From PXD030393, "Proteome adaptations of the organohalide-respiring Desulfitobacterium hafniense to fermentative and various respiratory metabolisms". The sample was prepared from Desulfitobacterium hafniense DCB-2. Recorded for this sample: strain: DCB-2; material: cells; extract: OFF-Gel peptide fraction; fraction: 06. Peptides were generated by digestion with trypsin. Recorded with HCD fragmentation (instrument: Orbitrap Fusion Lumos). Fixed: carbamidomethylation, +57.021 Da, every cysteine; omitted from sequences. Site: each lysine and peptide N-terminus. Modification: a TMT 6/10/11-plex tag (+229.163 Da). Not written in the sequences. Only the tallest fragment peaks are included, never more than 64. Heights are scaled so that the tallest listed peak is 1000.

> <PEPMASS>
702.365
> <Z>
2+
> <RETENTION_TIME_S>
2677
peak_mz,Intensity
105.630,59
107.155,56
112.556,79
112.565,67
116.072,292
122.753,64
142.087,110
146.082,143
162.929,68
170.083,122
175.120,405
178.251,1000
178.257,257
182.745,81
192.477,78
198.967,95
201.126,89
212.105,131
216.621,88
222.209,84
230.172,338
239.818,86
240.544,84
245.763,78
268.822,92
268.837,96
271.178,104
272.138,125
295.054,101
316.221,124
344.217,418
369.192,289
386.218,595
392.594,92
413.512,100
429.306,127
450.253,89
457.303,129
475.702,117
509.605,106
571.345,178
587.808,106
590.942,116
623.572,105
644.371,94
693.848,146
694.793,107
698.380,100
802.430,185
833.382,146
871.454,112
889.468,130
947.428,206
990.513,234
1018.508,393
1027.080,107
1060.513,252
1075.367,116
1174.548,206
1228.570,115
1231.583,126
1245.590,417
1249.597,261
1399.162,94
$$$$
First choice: NINSGSSEPNR
Chance of being right: 0.99
Runners-up: nothing close
PTMs: only the fixed ones
Chemical formula: C53[13C]4H95N18[15N]O22
Backbone bonds with an ion: 7 of 10
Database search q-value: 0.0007
Protein: Large ribosomal subunit protein uL11 (rplK, B8G1V0)
Location: 84-94
Species: Desulfitobacterium hafniense
Precursor neutral mass: 1402.715 Da
Specificity: one end was not made by the enzyme
Order not fixed by the main ion series: S4-S6, P9-N10
Fragment matches:
175.120  y1
230.172  intact tag
272.138  y2-NH3
316.221  a1
344.217  b1
369.192  y3-NH3
386.218  y3
429.306  a2
457.303  b2
571.345  b3
693.848  prec-NH3++
698.380  b5-NH3
802.430  b6
833.382  y8
871.454  b7-H2O
889.468  b7
947.428  y9
990.513  a8
1018.508  b8
1060.513  y10